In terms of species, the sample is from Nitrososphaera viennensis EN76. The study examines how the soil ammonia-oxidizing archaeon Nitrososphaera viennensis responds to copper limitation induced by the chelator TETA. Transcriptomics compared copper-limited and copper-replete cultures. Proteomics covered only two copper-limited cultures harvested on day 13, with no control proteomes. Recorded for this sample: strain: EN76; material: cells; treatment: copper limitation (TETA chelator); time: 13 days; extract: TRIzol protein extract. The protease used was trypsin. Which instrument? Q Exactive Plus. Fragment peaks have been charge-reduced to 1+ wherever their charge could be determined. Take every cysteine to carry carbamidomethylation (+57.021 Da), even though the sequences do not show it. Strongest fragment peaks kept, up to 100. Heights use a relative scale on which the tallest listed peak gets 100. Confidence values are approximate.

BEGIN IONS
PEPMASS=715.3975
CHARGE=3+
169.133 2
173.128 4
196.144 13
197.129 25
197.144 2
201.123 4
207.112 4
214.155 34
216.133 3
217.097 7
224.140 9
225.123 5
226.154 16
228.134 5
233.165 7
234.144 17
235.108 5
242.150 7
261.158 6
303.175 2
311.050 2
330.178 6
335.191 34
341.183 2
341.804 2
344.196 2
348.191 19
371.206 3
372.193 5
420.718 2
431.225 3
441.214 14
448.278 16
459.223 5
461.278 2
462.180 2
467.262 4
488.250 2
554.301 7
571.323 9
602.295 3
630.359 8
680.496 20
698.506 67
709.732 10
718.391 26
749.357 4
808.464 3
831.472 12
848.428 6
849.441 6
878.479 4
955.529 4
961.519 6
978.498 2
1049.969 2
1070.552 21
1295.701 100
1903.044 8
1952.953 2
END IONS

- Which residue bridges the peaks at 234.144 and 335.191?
  For a gap of 101.047, the match is threonine (T), with residue mass 101.048.

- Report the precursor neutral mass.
  Using (m/z − 1.00728) × 3, the mass is 2143.171 Da.

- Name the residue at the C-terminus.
  Lysine, K.

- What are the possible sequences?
  QLFSLFLPKDFNFVITSK (0.99)

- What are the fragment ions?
  173.128: int. SL-CO, 201.123: int. SL, 207.112: int. FS-CO, 214.155: a2, 216.133: y2-H2O, 217.097: int. FS-H2O, 224.140: b2-H2O, 225.123: b2-NH3, 226.154: int. PK, 233.165: int. LF-CO, 234.144: y2, 235.108: int. FS, 242.150: b2, 261.158: int. LF, 335.191: y3, 341.183: int. PKD, 348.191: int. LFS, 371.206: b3-H2O, 372.193: b3-NH3, 448.278: y4, 459.223: b4-NH3, 461.278: int. LFSL, 488.250: int. PKDF, 571.323: b5-H2O, 602.295: int. PKDFN, 709.732: p-NH3+++, 718.391: b6-H2O, 749.357: int. PKDFNF, 808.464: y7, 831.472: b7-H2O, 878.479: y15++, 955.529: y8, 1070.552: y9, 1295.701: y11, 1903.044: y16

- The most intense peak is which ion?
  At m/z 1295.701 the ion is y11, which denotes the last 11 residues (PKDFNFVITSK), charge 1+.